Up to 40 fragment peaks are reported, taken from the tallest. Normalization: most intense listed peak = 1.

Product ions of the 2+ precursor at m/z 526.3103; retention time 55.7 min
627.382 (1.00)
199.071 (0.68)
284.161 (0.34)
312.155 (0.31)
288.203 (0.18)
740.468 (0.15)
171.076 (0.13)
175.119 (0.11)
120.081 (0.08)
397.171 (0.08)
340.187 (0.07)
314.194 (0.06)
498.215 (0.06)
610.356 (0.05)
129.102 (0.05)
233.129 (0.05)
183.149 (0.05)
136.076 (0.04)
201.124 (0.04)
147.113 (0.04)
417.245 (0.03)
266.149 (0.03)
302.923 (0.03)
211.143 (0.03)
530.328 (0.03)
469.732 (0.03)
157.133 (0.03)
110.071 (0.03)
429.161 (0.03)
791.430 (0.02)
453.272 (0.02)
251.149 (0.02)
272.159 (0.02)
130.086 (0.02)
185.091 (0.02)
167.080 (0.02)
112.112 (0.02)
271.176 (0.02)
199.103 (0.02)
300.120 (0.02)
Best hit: (+26)-DGLIPLEIR (85%)
PTMs: an acetaldehyde adduct on the N-terminus; Bonds covered: 7 of 8; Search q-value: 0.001; Protein: Methanethiol oxidase (SELENBP1, Q13228); Residues: 246-254; Species: Homo sapiens; Neutral mass: 1050.606 Da; Residues the ladder does not order: D1-G2
Peak assignments: 175.119 is y1; 288.203 is y2; 417.245 is y3; 530.328 is y4; 627.382 is y5; 314.194 is y5++; 740.468 is y6; 199.071 is b2; 312.155 is b3; 271.176 is y2-NH3; 610.356 is y5-NH3; 171.076 is a2; 284.161 is a3; 183.149 is internal IP-CO; 211.143 is internal IP; 340.187 is internal PLE; 453.272 is internal IPLE

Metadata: Sample organism: Homo sapiens. Recorded for this sample: extract: 3-10 kDa ultrafiltration fraction. The proteins had been digested by trypsin. Fragmentation was carried out by HCD, with Orbitrap Fusion Lumos as the instrument.